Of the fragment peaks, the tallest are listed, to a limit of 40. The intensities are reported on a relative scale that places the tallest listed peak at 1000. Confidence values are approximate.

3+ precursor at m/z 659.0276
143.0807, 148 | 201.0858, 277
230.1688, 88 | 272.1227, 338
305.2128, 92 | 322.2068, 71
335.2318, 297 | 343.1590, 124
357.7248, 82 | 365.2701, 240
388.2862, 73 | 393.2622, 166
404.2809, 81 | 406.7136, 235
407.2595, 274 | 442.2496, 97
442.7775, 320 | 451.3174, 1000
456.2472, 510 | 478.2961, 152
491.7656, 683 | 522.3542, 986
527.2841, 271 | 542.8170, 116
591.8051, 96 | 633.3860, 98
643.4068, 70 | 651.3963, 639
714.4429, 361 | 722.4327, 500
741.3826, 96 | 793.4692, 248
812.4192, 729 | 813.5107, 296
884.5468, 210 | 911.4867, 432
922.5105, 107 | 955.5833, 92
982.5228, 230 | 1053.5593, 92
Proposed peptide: (+304.21)-VLS(+79.97)GAVAAEAAEAK(+304.21) (90%)
PTMs: a TMTpro tag on the N-terminus, phosphorylation on S3 and a TMTpro tag on K14
Molecular formula: C71[13C]14H146N17[15N]4O29P
Matched intensity: 66%
Bond coverage: 11 of 13
Observed mass: 1974.061 Da
Peaks accounted for: 451.3174 y_1, 522.3542 y_2, 651.3963 y_3, 722.4327 y_4, 793.4692 y_5, 922.5105 y_6, 404.2809 b_1, 741.3826 b_4, 812.4192 b_5, 911.4867 b_6, 982.5228 b_7, 1053.5593 b_8, 633.3860 y_3-H2O, 643.4068 b_4-H3PO4, 714.4429 b_5-H3PO4, 813.5107 b_6-H3PO4, 884.5468 b_7-H3PO4, 955.5833 b_8-H3PO4, 143.0807 internal AA, 201.0858 internal AE, 272.1227 internal AAE, 343.1590 internal AAEA, 305.2128 tag ion

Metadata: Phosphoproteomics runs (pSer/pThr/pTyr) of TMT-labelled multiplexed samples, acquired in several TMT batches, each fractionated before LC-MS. Sample conditions: fraction: 6. The digestion used trypsin. Fragmentation used: HCD.